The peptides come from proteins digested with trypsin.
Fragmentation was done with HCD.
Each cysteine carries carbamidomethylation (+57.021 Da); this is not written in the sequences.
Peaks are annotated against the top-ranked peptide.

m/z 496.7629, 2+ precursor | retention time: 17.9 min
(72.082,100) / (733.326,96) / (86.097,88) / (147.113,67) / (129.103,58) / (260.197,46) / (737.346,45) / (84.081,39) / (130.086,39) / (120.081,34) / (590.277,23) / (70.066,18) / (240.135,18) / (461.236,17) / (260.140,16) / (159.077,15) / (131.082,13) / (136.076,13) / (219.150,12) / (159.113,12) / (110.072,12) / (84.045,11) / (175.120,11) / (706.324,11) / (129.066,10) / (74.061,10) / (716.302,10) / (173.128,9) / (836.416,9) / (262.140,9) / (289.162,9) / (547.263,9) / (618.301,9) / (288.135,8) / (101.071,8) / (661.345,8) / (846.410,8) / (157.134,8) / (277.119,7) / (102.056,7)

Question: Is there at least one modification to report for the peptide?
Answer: Nope.

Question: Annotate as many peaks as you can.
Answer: y1 +K 147.113; y2 +L 260.197; y7 836.416; b4 547.263; b5 +A 618.301; b6 +D 733.326; b7 +L 846.410; y1-H2O 129.103; y1-NH3 130.086; b6-NH3 716.302; immonium E-H2O 84.045; immonium K-NH3 84.081; immonium L/I 86.097; immonium E 102.056; immonium F 120.081

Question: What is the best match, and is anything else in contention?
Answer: RENFADLK 99%